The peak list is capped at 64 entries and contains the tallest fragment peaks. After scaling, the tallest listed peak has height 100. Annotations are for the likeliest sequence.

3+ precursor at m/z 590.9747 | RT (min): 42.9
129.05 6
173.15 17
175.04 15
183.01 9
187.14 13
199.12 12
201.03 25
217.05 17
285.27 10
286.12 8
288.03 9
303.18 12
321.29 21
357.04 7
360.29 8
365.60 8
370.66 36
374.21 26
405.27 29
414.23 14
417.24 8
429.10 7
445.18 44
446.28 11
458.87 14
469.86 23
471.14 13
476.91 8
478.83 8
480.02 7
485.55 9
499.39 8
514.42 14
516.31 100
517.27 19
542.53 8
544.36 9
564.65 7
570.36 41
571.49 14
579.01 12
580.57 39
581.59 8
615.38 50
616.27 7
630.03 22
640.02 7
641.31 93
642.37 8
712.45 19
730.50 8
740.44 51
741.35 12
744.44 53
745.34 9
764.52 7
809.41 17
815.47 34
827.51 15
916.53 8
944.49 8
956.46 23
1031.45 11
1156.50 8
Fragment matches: 175.04 -> y1 +R, 303.18 -> y2 +Q, 374.21 -> y3 +A, 445.18 -> y4 +A, 516.31 -> y5 +A, 615.38 -> y6 +V, 744.44 -> y7 +E, 815.47 -> y8 +A, 944.49 -> y9 +E, 1031.45 -> y10 +S, 471.14 -> b5, 570.36 -> b6 +V, 641.31 -> b7 +A, 321.29 -> b7^2, 740.44 -> b8 +V, 370.66 -> b8^2, 827.51 -> b9 +S, 956.46 -> b10 +E, 478.83 -> b10^2, 514.42 -> b11^2 +A, 1156.50 -> b12 +E, 579.01 -> b12^2, 499.39 -> y5-17, 809.41 -> b9-18, 405.27 -> b9-18^2, 469.86 -> b10-18^2, 129.05 -> a1, 712.45 -> a8, 285.27 -> b3 or y2-18, 414.23 -> b4 or b9^2, 446.28 -> y4+i, 517.27 -> y5+i, 571.49 -> b6+i, 616.27 -> y6+i, 642.37 -> b7+i, 741.35 -> b8+i, 745.34 -> y7+i
Call: RGAEGVAVSEAEVAAAQR
Certainty: 0.99
Modifications: none
Formula: C72H123N25O27
Matched intensity: 74%
Bond coverage: 13 of 17
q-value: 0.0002
Order not fixed by the main ion series: R1-G5

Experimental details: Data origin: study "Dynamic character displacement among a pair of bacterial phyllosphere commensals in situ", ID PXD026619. Species in the dataset: Rhizobium sp. Leaf68 and Sphingomonas sp. Leaf257. The peptides come from proteins digested with trypsin. Instrument: Orbitrap Fusion, HCD. Fragment masses are of low resolution, good to about 0.5 m/z.